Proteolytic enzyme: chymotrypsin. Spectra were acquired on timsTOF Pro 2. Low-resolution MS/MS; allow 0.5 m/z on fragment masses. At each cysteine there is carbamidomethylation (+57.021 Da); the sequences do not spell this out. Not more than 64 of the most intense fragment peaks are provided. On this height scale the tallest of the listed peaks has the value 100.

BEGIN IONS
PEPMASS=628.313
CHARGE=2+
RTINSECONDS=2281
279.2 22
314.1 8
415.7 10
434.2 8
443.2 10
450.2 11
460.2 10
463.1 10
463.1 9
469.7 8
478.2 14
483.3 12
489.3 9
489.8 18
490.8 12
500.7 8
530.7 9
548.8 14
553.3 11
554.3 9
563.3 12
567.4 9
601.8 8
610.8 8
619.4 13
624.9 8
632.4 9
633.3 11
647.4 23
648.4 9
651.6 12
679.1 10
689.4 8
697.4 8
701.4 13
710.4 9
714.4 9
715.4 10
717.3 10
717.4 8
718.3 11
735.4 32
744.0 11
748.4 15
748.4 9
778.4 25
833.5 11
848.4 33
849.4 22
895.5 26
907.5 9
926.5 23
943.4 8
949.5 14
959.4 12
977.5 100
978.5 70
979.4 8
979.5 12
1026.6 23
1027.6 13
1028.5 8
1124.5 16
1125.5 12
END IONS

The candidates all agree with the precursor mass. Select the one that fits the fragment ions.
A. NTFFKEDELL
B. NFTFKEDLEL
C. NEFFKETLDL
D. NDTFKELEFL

Option: D; peptide: NDTFKELEFL. A count of matched b and y ions gives 2 for A, 2 for B, 2 for C and 10 for D.

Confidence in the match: 98%
Matched peaks:
  279.2 y2
  314.1 b3-17
  450.2 a4
  460.2 b4-18
  478.2 b4
  619.4 precursor-18^2
  632.4 y5-18
  717.3 b6-18
  718.3 b6-17
  735.4 b6
  778.4 y6
  848.4 b7
  849.4 b7+i
  907.5 y7-18
  959.4 b8-18
  977.5 b8
  978.5 b8+i
  1026.6 y8
  1027.6 y8+i
  1124.5 b9
  1125.5 b9+i